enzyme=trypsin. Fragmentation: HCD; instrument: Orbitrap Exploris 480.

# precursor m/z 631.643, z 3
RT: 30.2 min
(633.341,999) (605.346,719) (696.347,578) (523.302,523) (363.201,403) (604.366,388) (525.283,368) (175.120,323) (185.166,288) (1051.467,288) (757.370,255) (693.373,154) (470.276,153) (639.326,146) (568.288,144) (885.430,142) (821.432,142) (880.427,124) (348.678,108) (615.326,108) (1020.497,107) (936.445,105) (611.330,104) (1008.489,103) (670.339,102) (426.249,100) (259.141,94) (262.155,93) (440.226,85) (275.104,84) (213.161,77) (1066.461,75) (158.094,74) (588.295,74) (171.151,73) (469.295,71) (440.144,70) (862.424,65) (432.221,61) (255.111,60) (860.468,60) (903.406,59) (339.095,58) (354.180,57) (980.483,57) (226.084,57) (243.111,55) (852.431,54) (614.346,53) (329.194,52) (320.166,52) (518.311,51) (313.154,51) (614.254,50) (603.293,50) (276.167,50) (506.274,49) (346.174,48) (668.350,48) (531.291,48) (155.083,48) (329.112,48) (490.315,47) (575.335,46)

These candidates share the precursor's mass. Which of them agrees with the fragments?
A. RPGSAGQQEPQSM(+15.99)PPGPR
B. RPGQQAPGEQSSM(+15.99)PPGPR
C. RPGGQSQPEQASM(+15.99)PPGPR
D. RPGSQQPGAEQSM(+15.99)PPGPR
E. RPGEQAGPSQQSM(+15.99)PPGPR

E

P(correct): 0.99
Peak identities: 175.120 y1, 329.194 y3, 426.249 y4, 523.302 y5, 262.155 y5++, 670.339 y6, 757.370 y7, 885.430 y8, 440.226 b4, 568.288 b5, 639.326 b6, 320.166 b6++, 696.347 b7, 348.678 b7++, 880.427 b9, 1008.489 b10, 158.094 y1-NH3, 506.274 y5-NH3, 693.373 y7-CH4SO, 821.432 y8-CH4SO, 862.424 b9-H2O, 603.293 b12-H2O++, 611.330 a6, 668.350 a7, 313.154 PSQ internal, 354.180 QAGP internal